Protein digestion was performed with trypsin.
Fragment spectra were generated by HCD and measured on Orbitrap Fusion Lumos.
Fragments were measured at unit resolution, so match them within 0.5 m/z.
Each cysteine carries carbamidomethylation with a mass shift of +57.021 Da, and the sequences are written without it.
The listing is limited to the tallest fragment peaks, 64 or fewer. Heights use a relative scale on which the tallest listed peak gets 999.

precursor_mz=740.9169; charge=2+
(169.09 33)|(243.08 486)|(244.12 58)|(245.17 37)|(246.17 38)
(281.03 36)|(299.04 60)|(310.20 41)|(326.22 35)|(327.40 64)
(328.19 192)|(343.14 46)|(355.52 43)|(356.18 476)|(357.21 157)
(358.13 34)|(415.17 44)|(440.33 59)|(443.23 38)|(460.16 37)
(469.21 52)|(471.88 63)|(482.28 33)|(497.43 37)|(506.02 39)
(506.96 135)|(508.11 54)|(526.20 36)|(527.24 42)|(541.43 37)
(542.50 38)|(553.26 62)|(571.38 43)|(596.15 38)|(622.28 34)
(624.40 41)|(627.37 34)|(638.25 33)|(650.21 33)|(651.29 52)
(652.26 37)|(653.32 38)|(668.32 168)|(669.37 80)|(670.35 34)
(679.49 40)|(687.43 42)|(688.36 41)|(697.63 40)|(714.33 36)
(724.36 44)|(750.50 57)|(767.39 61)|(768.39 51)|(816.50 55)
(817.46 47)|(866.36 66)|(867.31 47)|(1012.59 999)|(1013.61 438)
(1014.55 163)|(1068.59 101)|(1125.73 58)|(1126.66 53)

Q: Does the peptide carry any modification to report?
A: Yes, list acetylation on the N-terminus.

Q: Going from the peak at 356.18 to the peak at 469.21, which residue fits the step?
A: Observed difference: 113.03. Matching residue: leucine or isoleucine (L/I). Residue mass: 113.08.

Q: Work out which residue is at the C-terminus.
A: Lysine, i.e. K.

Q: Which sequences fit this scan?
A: (+42.01)-AELIPVENLDVVK
Match probability: 99%
Competing matches: -

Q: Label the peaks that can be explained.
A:
- b2, 243.08
- y2, 246.17
- a3, 328.19
- b3, 356.18
- b3 isotope, 357.21
- y4-NH3, 443.23
- b4, 469.21
- y9²⁺, 506.96
- y6, 687.43
- y7, 816.50
- y9, 1012.59
- y9 isotope, 1013.61
- y10, 1125.73